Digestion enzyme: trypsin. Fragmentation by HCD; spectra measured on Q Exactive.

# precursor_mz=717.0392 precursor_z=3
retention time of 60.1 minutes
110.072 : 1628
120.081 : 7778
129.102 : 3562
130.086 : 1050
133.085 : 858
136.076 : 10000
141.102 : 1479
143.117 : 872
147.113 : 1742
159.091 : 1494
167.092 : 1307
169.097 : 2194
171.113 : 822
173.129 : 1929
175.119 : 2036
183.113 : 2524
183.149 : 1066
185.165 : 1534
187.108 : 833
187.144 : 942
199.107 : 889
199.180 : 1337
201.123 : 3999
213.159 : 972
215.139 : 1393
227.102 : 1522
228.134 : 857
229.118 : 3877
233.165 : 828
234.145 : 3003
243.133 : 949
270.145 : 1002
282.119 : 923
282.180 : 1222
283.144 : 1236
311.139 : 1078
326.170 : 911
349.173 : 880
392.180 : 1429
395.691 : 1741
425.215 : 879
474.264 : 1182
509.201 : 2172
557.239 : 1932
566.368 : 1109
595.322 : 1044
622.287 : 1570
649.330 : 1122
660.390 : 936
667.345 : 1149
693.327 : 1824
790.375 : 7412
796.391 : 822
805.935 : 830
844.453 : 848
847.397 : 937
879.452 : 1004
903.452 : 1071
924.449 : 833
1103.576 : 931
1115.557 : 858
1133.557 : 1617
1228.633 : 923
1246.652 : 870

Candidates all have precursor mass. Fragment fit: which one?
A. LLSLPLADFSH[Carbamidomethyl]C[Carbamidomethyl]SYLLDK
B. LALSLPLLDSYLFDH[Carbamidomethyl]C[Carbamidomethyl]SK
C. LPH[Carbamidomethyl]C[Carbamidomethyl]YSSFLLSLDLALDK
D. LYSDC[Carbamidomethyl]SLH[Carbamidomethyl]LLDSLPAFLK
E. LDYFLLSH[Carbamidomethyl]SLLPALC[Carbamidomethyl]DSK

Answer: E

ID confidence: 90%
Fragment ions: 136.076 is Imm-Y, 120.081 is Imm-F, 790.375 is y7, 201.123 is a2, 229.118 is b2, 129.102 is y1-H2O, 234.145 is y2, 169.097 is internal PA, 509.201 is y4, 557.239 is internal PALC[Carbamidomethyl]D, 693.327 is y6, 147.113 is y1, 395.691 is y7(2+), 110.072 is Imm-H, 1133.557 is b9, 622.287 is y5, 141.102 is internal PA-CO, 392.180 is b3, 283.144 is internal YF-CO, 282.180 is internal LPA, 649.330 is y11(2+), 311.139 is internal YF, 903.452 is y8, 130.086 is y1-NH3, 1103.576 is y10, 282.119 is internal SH[Carbamidomethyl], 1228.633 is b10-H2O, 349.173 is y3, 1246.652 is b10, 1115.557 is b9-H2O, 805.935 is y14(2+)